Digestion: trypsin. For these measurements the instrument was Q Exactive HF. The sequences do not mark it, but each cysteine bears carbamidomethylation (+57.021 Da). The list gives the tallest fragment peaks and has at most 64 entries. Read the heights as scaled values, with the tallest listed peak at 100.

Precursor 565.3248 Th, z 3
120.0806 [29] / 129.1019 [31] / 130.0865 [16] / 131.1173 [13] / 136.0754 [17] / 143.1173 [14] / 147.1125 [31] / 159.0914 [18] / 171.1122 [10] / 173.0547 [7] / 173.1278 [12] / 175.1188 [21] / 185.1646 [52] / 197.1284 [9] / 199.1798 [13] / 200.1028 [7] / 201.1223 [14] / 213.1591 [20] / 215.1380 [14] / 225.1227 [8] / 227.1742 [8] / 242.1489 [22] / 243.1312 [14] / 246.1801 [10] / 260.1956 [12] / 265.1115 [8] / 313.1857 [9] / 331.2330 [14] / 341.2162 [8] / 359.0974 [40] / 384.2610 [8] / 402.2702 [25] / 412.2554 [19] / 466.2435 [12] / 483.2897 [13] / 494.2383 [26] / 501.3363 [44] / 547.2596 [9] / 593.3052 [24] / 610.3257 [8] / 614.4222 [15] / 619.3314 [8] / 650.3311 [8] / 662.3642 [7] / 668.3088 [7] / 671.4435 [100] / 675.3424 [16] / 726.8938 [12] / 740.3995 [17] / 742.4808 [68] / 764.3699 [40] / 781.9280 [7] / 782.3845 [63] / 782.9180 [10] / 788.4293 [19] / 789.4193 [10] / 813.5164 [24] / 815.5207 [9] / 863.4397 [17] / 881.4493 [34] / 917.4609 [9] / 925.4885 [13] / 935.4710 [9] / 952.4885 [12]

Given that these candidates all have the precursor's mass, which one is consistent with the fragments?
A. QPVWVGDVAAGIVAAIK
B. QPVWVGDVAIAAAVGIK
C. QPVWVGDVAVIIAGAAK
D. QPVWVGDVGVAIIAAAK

Answer: A (QPVWVGDVAAGIVAAIK). b and y ions matched to peaks: 12 for A, 8 for B, 7 for C and 5 for D.

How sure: 0.99
Assignments:
ion	m/z
y_1	147.1125
y_2	260.1956
y_3	331.2330
y_4	402.2702
y_5	501.3363
y_6	614.4222
y_7	671.4435
y_8	742.4808
y_9	813.5164
b_7	782.3845
b_8	881.4493
b_9	952.4885
y_1-H2O	129.1019
y_1-NH3	130.0865
y_4-H2O	384.2610
b_4-NH3	494.2383
b_5-NH3	593.3052
b_6-NH3	650.3311
b_7-H2O	764.3699
b_8-H2O	863.4397
internal-VA-CO	143.1173
internal-VA	171.1122
internal-GD	173.0547
internal-IV-CO	185.1646
internal-PV	197.1284
internal-AAG	200.1028
internal-IV	213.1591
internal-VAA	242.1489
internal-AAGI	313.1857
internal-AGIV	341.2162
immonium W	159.0914